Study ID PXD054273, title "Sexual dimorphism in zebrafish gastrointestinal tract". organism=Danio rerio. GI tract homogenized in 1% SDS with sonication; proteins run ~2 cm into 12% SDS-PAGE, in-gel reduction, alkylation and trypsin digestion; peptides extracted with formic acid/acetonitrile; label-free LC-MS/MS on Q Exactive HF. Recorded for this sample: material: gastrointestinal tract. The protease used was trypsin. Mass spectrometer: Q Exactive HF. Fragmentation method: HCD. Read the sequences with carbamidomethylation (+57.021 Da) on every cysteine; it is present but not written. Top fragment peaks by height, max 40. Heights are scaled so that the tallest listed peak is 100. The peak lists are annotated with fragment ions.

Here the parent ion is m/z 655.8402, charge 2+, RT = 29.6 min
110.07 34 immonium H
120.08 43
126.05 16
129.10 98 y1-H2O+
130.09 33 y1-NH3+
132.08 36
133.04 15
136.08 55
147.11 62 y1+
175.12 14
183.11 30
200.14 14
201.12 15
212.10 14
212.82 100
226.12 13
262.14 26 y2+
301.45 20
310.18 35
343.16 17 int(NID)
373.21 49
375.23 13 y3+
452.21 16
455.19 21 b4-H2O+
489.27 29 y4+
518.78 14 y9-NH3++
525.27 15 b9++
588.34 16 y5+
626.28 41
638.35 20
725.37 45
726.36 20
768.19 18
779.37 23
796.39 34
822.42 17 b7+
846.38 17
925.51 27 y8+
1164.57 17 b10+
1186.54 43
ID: (ac)-TNQSLHVNIDK
How sure: 99%
Modified residues: acetylation on the N-terminus | Formula: C55H91N17O20 | Matched intensity: 37% | Cleavages seen: 6 of 10 | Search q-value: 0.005 | From protein: 3-hydroxyanthranilate 3,4-dioxygenase (haao, Q5U3F8) | Protein's organism: Danio rerio | Precursor neutral mass: 1309.666 Da | Stretches of unproven order: T1-Q3, S4-H6